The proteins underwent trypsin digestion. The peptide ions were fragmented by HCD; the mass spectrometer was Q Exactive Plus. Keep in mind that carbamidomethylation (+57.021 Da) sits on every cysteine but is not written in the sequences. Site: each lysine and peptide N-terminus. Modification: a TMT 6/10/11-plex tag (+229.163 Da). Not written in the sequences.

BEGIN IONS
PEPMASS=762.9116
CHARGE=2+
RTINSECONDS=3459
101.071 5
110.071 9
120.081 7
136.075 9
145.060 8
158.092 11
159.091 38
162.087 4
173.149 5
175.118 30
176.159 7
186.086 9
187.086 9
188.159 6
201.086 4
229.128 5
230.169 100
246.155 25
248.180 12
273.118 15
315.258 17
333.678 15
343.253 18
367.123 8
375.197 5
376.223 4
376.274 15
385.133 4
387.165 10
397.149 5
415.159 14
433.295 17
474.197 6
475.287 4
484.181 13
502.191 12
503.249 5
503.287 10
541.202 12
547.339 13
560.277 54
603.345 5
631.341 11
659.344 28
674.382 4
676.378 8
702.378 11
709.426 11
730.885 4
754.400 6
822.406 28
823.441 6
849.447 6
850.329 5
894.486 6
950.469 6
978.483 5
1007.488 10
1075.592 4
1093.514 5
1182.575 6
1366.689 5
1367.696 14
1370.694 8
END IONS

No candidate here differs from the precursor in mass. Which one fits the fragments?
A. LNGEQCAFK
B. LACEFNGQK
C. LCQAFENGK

(C)
The b and y ion matches total 4 for A, 3 for B and 13 for C.

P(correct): 0.99
Fragment matches: cleaved tag 230.169, b1 343.253, y2 433.295, a1 315.258, y1 376.274, y3 547.339, b3 631.341, b4 702.378, b2 503.287, y4 676.378, immonium F 120.081, parent-NH3(2+) 754.400, y6 894.486, y5 823.441, y8 1182.575, b5 849.447, b6 978.483, a3 603.345, immonium Q 101.071, a4 674.382, a2 475.287